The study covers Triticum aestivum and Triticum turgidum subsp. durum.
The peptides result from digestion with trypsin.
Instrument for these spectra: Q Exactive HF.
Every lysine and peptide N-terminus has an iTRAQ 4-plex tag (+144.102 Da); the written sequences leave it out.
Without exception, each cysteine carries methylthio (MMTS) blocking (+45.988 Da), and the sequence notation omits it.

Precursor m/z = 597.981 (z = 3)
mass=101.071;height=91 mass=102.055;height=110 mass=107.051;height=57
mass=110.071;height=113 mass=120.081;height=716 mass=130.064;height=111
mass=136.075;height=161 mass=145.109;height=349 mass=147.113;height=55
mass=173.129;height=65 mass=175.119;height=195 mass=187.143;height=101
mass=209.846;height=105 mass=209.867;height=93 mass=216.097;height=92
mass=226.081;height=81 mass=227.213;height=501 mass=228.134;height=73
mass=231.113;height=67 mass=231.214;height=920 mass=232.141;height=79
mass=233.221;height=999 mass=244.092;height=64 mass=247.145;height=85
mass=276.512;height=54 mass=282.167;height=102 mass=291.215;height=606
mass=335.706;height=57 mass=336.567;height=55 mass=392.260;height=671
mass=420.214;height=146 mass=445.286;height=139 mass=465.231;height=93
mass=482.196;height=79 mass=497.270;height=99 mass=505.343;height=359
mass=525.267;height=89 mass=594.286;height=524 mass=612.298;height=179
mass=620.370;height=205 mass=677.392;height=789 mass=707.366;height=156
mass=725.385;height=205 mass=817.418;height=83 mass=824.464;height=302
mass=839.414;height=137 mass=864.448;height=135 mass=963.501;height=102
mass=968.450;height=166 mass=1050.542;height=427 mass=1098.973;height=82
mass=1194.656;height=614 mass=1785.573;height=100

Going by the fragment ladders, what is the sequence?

The uncharged mass of the precursor at m/z 597.981 (3+) is 1790.921 Da.

y series read C-terminus first; origin at water plus a proton (19.018):
y1 291.215: +272.197 = K(+144.10)
y2 392.260: +101.045 = T
y3 505.343: +113.083 = L/I
y4 620.370: +115.027 = D
y5 677.392: +57.022 = G
y6 824.464: +147.072 = F
From the final y ion to the whole peptide (MH+): 967.46 = unidentified residues

b series | from N-terminus | start H+ (1.007):
b1 282.167: +281.160 = H with the terminal +144.10
b3 525.267: +243.100 = tentatively D + Q, or E + N, or G + W, order unknown
b4 612.298: +87.031 = S
b5 725.385: +113.087 = L/I

Across the two ladders, b 725.385 to the complement of y 824.464: 243.09 = tentatively D + Q, or E + N, or G + W, order unknown

That gives H[243.100]SL[243.09]FGDLTK; these steps do not settle the rest. L = Leu or Ile.

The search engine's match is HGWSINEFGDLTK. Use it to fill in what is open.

The gap of 243.100 is GW, calculated 243.101.
The gap of 243.09 is NE, calculated 243.086.
Calculated mass 1790.920 Da; observed 1790.921 Da.

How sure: 0.99
Identified fragments: y1 = 291.215, y2 = 392.260, y3 = 505.343, y4 = 620.370, y5 = 677.392, y6 = 824.464, b1 = 282.167, b3 = 525.267, b4 = 612.298, b5 = 725.385, b6²⁺ = 420.214, b4-H2O = 594.286, b5-H2O = 707.366, a3 = 497.270, int. NE-CO = 216.097, int. NE-H2O = 226.081, int. IN = 228.134, int. NE = 244.092, immonium E = 102.055, immonium H = 110.071, immonium F = 120.081, cleaved tag = 145.109